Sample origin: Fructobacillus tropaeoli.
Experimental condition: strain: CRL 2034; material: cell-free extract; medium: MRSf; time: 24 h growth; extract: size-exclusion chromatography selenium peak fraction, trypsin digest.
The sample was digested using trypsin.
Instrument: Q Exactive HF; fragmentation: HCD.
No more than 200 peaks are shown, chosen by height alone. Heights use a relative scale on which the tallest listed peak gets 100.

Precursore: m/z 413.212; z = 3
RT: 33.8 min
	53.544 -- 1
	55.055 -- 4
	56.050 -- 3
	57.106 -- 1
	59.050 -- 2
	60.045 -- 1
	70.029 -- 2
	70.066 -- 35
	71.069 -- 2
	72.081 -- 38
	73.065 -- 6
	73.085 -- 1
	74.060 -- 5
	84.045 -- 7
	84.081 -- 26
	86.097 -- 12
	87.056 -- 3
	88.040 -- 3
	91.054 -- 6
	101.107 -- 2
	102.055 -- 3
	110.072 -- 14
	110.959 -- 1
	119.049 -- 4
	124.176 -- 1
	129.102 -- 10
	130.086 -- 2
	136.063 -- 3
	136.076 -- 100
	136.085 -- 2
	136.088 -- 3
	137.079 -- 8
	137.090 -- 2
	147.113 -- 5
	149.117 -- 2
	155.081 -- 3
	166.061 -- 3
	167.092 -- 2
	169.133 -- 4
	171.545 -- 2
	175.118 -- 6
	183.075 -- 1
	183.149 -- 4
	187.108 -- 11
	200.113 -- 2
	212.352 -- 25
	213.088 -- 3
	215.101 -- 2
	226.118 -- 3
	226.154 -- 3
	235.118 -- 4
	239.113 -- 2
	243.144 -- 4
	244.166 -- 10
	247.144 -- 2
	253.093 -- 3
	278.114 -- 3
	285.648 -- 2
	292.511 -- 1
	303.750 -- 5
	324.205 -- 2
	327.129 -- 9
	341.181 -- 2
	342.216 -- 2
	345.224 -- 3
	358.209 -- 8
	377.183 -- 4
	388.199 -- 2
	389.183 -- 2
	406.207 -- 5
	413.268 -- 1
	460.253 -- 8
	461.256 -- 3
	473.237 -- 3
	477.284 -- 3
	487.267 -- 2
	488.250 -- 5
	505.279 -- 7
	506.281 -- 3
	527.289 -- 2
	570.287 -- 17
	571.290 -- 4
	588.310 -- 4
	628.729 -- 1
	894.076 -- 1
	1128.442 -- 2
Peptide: KNYVYPDNPK (confident)
Monoisotopic mass: 1236.6139 Da | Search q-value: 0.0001 | Source protein: Aspartyl/glutamyl-tRNA(Asn/Gln) amidotransferase subunit B (gatB, A0ABN9YS00) | Residues: 82-91 | Species: Fructobacillus tropaeoli | Observed mass: 1236.614 Da | Stretches of unproven order: K1-N2
Fragment assignments:
  147.11 y(1) +K
  74.06 y(1) 2+
  244.17 y(2) +P
  358.21 y(3) +N
  473.24 y(4) +D
  570.29 y(5) +P
  285.65 y(5) 2+
  243.14 b(2) +KN
  406.21 b(3) +Y
  505.28 b(4) +V
  129.10 y(1)-H2O
  130.09 y(1)-NH3
  226.15 y(2)-H2O
  341.18 y(3)-NH3
  226.12 b(2)-NH3
  388.20 b(3)-H2O
  389.18 b(3)-NH3
  487.27 b(4)-H2O
  488.25 b(4)-NH3
  101.11 a(1)
  477.28 a(4)
  213.09 internal-PD
  278.11 internal-NY
  327.13 internal-PDN
  377.18 internal-NYV
  70.07 Imm-P
  72.08 Imm-V
  84.08 Imm-K-NH3
  87.06 Imm-N
  88.04 Imm-D
  136.08 Imm-Y
  71.07 Imm-P M+1
  73.09 Imm-V M+1
  137.08 Imm-Y M+1
  506.28 b(4) M+1
  571.29 y(5) M+1